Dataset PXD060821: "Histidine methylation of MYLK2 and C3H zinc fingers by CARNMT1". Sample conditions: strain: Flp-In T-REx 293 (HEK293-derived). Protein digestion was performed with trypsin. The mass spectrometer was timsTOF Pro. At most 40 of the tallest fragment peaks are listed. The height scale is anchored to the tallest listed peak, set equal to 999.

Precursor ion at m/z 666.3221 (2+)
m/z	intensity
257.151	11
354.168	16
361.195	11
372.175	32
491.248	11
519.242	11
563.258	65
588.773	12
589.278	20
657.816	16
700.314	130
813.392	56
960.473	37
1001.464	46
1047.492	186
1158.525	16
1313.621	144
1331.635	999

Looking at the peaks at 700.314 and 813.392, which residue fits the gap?
Difference 113.078, in line with leucine or isoleucine (L/I) (residue mass 113.084).

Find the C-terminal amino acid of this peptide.
Arginine [R].

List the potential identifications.
(+42.01)-LESFLHDSWR
Chance of being right: 90%

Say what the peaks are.
y2 (361.195) | y4 (563.258) | y5 (700.314) | y6 (813.392) | y7 (960.473) | y8 (1047.492) | y9(2+) (588.773) | b3 (372.175) | b4 (519.242) | y9-18 (1158.525) | b3-18 (354.168) | a2 (257.151) | a4 (491.248) | prec-17(2+) (657.816) | prec (1331.635)

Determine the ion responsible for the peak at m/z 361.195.
That peak, m/z 361.195, is y2: the last 2 residues (WR), charge 1+.